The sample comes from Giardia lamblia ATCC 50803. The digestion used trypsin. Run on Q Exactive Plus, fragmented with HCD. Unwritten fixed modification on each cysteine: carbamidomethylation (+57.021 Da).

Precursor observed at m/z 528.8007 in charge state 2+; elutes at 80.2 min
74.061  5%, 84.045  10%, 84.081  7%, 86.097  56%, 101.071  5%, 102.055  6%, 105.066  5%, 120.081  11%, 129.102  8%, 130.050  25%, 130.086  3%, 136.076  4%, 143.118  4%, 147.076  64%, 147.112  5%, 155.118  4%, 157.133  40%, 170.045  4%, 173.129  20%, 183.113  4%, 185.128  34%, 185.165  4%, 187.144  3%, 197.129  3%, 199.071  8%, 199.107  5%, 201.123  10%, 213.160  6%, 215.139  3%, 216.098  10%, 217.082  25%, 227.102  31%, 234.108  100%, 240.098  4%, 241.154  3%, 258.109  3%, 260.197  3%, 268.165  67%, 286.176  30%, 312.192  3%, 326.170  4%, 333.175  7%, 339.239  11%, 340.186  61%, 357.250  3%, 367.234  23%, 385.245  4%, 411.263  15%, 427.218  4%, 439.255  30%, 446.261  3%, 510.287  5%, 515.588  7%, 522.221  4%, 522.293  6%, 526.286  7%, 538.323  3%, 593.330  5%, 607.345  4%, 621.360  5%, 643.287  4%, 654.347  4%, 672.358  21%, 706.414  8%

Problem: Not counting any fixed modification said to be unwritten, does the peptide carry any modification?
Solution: Nope.

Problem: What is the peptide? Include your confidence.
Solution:
#1 ALTVPELVSQ (prob. 0.99)

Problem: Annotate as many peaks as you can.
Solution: imm(T) 74.061; imm(E-H2O) 84.045; imm(L/I) 86.097; imm(Q) 101.071; imm(E) 102.055; y1-NH3 130.050; y1 147.076; a2 157.133; int. TV-CO 173.129; int. TV-H2O 183.113; b2 185.128; int. LV-CO 185.165; int. LT-CO 187.144; int. VP 197.129; int. PE-CO 199.107; int. TV 201.123; int. LV 213.160; int. LT 215.139; y2-H2O 216.098; y2-NH3 217.082; int. PE 227.102; y2 234.108; b3-H2O 268.165; b3 286.176; int. VPE 326.170; y3 333.175; int. PEL 340.186; a4 357.250; b4-H2O 367.234; b4 385.245; int. LTVP 411.263; int. TVPE 427.218; int. VPEL 439.255; y4 446.261; int. PELVS 526.286; b6-H2O 593.330; y6-H2O 654.347; y6 672.358; b7-H2O 706.414

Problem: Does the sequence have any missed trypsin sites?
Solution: No site was missed.

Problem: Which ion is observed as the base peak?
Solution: The signal at m/z 234.108 is annotated y2: the last 2 residues (SQ), charge 1+.

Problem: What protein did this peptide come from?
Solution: Tubulin beta chain (P05304, Giardia intestinalis), residues 283 to 292; the same sequence is also encoded elsewhere (other genes: 3).

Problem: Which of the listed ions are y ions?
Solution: y1, y2, y3, y4 and y6.